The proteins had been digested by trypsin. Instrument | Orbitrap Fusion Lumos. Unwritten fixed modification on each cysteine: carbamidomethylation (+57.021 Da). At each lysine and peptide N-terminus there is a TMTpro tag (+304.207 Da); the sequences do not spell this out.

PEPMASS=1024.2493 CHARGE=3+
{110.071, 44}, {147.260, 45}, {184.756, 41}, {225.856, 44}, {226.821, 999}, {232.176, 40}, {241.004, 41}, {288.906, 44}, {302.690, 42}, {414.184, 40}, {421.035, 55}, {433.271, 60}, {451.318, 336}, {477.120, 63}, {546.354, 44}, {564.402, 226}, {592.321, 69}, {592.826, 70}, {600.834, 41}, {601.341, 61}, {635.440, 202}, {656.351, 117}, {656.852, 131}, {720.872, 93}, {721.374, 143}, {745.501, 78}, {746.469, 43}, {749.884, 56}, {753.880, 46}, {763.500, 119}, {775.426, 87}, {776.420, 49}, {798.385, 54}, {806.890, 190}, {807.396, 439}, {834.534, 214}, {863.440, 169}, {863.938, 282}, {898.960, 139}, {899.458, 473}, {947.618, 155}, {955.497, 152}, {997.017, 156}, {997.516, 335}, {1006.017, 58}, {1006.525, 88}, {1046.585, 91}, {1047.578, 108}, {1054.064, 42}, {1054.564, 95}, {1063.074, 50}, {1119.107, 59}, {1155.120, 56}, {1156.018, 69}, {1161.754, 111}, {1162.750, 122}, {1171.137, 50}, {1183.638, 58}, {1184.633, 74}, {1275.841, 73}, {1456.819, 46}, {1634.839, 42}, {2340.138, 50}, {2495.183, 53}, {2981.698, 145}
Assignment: QINDTLGHQEGDLAITLLAQAIK
Conf.: 0.99
Modified residues: only the fixed ones
Molecular formula: C123[13C]14H230N32[15N]4O42
Monoisotopic mass: 3069.7319 Da
Error: -1.9 ppm
Bond coverage: 18 of 22
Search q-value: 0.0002
Precursor neutral mass: 3069.726 Da
Order taken from the database: N3-D4, T5-G7, G11-D12
Peak labels: 451.318: y1, 564.402: y2, 635.440: y3, 763.500: y4, 834.534: y5, 947.618: y6, 1161.754: y8, 433.271: b1, 546.354: b2, 775.426: b4, 1046.585: b7, 1183.638: b8, 592.321: b8(2+), 656.351: b9(2+), 720.872: b10(2+), 806.890: b12(2+), 863.440: b13(2+), 898.960: b14(2+), 955.497: b15(2+), 1006.017: b16(2+), 1119.107: b18(2+), 746.469: y4-NH3, 798.385: b12-NH3(2+), 997.017: b16-H2O(2+), 997.516: b16-NH3(2+), 110.071: H immonium, 592.826: b8(2+)+i, 656.852: b9(2+)+i, 721.374: b10(2+)+i, 863.938: b13(2+)+i, 1006.525: b16(2+)+i, 1162.750: y8+i, 1184.633: b8+i